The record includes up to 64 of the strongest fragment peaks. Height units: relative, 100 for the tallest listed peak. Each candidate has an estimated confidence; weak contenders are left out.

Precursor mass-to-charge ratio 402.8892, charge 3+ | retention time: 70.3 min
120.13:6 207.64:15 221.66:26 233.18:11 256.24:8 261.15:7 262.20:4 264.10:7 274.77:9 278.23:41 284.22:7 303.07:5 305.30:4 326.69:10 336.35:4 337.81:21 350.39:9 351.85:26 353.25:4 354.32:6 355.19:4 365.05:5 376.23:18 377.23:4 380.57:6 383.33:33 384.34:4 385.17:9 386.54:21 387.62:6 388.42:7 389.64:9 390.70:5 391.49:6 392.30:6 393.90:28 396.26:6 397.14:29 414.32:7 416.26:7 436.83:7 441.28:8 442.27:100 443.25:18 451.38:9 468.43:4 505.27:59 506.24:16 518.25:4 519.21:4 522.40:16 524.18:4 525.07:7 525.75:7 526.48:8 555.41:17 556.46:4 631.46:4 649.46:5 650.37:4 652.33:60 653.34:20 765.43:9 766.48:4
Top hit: (tmtpro)-HLFENSR (very likely)
Modified residues: a TMTpro tag on the N-terminus | Precursor mass error: -1.6 ppm | Backbone bonds with an ion: 4 of 6 | Source protein: Outer mitochondrial transmembrane helix translocase (ATAD1, Q8NBU5) | Residues: 115-121
Assigned peaks:
- 120.13: immonium F
- 221.66: b_1++
- 278.23: b_2++
- 326.69: y_5++
- 351.85: b_3++
- 376.23: y_3
- 377.23: y_3 isotope
- 383.33: y_6++
- 397.14: prec-H2O+++
- 414.32: a_1
- 416.26: b_4++
- 442.27: b_1
- 443.25: b_1 isotope
- 505.27: y_4
- 506.24: y_4 isotope
- 555.41: b_2
- 556.46: b_2 isotope
- 652.33: y_5
- 653.34: y_5 isotope
- 765.43: y_6
- 766.48: y_6 isotope

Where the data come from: Material from Homo sapiens was analysed. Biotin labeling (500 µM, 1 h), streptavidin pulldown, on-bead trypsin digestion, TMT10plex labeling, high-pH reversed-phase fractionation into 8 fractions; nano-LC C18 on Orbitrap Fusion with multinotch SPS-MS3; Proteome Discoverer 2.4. Digestion of the proteins employed trypsin. Run on Orbitrap Fusion, fragmented with CID. Fragment m/z values are accurate only to about 0.5.